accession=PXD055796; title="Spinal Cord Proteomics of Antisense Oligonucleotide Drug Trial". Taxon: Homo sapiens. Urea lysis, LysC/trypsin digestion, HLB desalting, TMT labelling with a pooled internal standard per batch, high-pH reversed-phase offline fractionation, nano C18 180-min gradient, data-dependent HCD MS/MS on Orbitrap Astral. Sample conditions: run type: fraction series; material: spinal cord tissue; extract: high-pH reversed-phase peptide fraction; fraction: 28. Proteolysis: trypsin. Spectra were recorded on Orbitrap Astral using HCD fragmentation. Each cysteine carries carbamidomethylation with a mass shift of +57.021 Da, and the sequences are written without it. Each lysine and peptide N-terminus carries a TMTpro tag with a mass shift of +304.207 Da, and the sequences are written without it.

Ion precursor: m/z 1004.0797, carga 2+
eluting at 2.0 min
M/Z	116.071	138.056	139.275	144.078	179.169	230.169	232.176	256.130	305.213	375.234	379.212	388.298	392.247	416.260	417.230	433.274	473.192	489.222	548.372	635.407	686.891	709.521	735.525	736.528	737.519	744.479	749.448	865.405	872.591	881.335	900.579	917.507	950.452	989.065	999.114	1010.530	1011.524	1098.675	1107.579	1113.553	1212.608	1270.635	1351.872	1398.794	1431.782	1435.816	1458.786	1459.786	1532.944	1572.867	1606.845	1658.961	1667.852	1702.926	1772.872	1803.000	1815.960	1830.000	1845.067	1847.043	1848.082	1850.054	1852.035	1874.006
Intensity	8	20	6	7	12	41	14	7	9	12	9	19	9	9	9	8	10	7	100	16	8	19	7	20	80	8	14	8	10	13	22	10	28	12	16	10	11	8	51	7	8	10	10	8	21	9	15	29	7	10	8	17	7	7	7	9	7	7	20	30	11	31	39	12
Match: KYPTCNSPK, firm, 99%
PTMs: only the fixed ones
Precursor mass error: +0.4 ppm
Bond coverage: 7 of 8
From protein: Receptor-type tyrosine-protein phosphatase zeta (PTPRZ1, P23471)
Organism: Homo sapiens
Order not fixed by the main ion series: P8-K9
Interpreted peaks: 548.372 = y2, 635.407 = y3, 749.448 = y4, 375.234 = y4(2+), 1010.530 = y6, 1107.579 = y7, 1270.635 = y8, 737.519 = b1, 900.579 = b2, 1098.675 = b4, 686.891 = b6(2+), 1459.786 = b7, 709.521 = a1, 872.591 = a2, 305.213 = intact tag